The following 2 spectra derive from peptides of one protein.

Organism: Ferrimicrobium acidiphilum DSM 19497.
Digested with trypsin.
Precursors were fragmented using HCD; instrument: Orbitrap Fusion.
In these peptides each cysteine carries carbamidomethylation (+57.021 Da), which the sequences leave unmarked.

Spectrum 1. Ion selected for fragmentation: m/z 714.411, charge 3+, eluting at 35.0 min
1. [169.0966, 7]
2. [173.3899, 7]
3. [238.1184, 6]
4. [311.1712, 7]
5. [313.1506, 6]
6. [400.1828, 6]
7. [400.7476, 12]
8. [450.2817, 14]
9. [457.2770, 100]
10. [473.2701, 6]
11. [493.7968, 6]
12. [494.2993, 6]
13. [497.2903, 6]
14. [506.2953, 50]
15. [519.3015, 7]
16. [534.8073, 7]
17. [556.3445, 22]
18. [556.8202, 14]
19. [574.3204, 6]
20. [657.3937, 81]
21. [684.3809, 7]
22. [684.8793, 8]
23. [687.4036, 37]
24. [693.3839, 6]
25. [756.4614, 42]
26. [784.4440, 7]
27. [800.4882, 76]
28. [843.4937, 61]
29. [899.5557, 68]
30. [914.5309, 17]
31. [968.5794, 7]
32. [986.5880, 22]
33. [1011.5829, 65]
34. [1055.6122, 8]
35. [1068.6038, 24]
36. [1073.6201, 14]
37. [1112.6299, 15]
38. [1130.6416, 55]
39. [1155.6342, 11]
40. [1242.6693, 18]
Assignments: 457.28 (y(4)), 556.34 (y(5)), 657.39 (y(6)), 756.46 (y(7)), 843.49 (y(8)), 914.53 (y(9)), 1011.58 (y(10)), 506.30 (y(10) 2+), 1068.60 (y(11)), 534.81 (y(11) 2+), 1155.63 (y(12)), 1242.67 (y(13)), 473.27 (b(5)), 574.32 (b(6)), 687.40 (b(7)), 800.49 (b(8)), 400.75 (b(8) 2+), 899.56 (b(9)), 450.28 (b(9) 2+), 986.59 (b(10)), 493.80 (b(10) 2+), 1073.62 (b(11)), 1130.64 (b(12)), 693.38 (b(15) 2+), 497.29 (y(10)-H2O 2+), 169.10 (b(2)-NH3), 968.58 (b(10)-H2O), 1055.61 (b(11)-H2O), 1112.63 (b(12)-H2O), 556.82 (b(12)-H2O 2+), 684.38 (b(15)-H2O 2+), 311.17 (internal VPN), 313.15 (internal SGPA), 494.30 (b(10) 2+ 13C), 684.88 (b(15)-H2O 2+ 13C)
Ranking: {"KGSTVTLLVSSGPASVTVPNVK": "99%"}

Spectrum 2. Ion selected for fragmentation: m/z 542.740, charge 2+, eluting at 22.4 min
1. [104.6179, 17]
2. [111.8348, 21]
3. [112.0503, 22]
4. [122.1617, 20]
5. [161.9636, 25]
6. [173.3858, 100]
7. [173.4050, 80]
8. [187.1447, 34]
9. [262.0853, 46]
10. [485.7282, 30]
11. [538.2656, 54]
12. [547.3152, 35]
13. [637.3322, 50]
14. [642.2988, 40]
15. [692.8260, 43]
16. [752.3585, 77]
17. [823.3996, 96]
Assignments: 538.27 (y(4)), 637.33 (y(5)), 752.36 (y(6)), 823.40 (y(7)), 485.73 (y(8) 2+), 262.09 (b(3))
Ranking: {"GGM(+15.99)ADVYEAR": "99%"}

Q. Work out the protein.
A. non-specific serine/threonine protein kinase (pknB1, A0A0D8FTE6).

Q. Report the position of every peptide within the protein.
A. GGMADVYEAR (23-32), KGSTVTLLVSSGPASVTVPNVK (424-445).

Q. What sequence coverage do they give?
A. A total of 32 of 660 residues (5%).